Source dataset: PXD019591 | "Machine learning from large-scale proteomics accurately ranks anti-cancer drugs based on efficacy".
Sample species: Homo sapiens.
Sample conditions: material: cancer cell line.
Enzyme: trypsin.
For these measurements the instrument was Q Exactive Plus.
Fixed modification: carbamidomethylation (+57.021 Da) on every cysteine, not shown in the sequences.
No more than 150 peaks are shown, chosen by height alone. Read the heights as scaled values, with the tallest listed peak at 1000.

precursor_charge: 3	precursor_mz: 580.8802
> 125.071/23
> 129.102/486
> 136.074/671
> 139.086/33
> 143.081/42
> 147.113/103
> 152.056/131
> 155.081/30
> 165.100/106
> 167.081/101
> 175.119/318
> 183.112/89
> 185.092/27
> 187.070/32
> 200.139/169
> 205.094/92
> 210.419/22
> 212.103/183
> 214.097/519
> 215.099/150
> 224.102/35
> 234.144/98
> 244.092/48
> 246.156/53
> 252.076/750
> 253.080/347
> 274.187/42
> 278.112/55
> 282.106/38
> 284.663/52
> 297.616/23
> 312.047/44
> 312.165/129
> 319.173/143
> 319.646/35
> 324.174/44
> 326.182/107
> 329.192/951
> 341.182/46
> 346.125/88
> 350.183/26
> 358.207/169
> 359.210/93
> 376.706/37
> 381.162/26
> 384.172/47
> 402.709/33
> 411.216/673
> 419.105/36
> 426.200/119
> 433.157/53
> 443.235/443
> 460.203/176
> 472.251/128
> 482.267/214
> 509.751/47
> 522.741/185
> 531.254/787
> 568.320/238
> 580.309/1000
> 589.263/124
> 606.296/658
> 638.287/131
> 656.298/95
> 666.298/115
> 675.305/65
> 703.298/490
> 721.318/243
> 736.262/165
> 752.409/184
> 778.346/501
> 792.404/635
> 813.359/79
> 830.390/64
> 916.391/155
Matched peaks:
175.119  y1
329.192  y3
165.100  y3^2+
443.235  y4
606.296  y5
721.318  y6
778.346  y7
200.139  b2
312.165  y3-17
381.162  y7-17^2+
183.112  b2-17
326.182  b4-98
736.262  b7-98
433.157  b8-98^2+
136.074  imm(Y)
Proposed sequence: KAS(+79.97)GS(+79.97)ENEGDYNPGR
Estimated confidence: 99%
Bonds covered: 7 of 14 | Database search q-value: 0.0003 | Organism: Homo sapiens | Residues the ladder does not order: K1-A2, S3-E8, P13-G14